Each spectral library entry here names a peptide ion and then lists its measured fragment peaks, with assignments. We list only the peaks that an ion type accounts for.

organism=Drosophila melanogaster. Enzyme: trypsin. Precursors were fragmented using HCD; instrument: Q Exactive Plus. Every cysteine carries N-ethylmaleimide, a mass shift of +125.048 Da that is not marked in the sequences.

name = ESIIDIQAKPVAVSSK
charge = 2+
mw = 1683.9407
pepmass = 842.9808
|ProductMz|norm. int.|ion|
|---|---|---|
|129.103|31|y1-H2O+|
|130.087|9|y1-NH3+|
|147.113|22|y1+|
|171.113|7|int VA|
|199.071|15|b2-H2O+|
|199.181|14|int II-CO|
|201.124|7|int SI|
|217.082|23|b2+|
|227.176|16|int II|
|229.118|8|int ID|
|234.145|27|y2+|
|312.156|61|b3-H2O+|
|313.186|76|int IQA|
|321.177|64|y3+|
|328.200|7|int QAK|
|330.166|67|b3+|
|342.202|16|int IID|
|415.256|8|a4+|
|420.246|22|y4+|
|425.240|16|b4-H2O+|
|443.250|17|b4+|
|491.283|21|y5+|
|540.266|42|b5-H2O+|
|558.278|43|b5+|
|564.344|32|y11++|
|621.858|26|y12++|
|653.353|20|b6-H2O+|
|671.360|14|b6+|
|678.399|50|y13++|
|687.404|91|y7+|
|734.941|19|y14++|
|778.450|29|y15++|
|799.422|9|b7+|
|815.499|43|y8+|
|833.974|100|precursor-H2O++|
|852.444|8|b8-H2O+|
|870.458|11|b8+|
|886.536|56|y9+|
|997.573|19|y10-NH3+|
|1014.594|62|y10+|
|1127.680|33|y11+|
|1242.706|57|y12+|
|1355.790|19|y13+|
|1364.782|10|b13+|
$$$$
Posterior probability: 99%

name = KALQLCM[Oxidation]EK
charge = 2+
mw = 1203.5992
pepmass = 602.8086
|ProductMz|norm. int.|ion|
|---|---|---|
|84.045|6|E-H2O immonium|
|84.082|46|K-NH3 immonium|
|86.097|17|L/I immonium|
|101.108|7|a1+|
|129.103|100|y1-H2O+|
|130.086|5|y1-NH3+|
|147.113|11|y1+|
|183.113|6|b2-NH3+|
|200.140|7|b2+|
|258.145|18|y2-H2O+|
|313.223|6|b3+|
|570.808|50|precursor-CH4SO++|
|593.796|11|precursor-H2O++|
|594.295|22|precursor-NH3++|
|651.247|8|y4+|
|764.333|9|y5+|
|892.391|11|y6+|
|941.471|7|y7-CH4SO+|
|1005.475|18|y7+|
|1012.514|10|y8-CH4SO+|
|1076.513|18|y8+|
$$$$
Posterior probability: 99%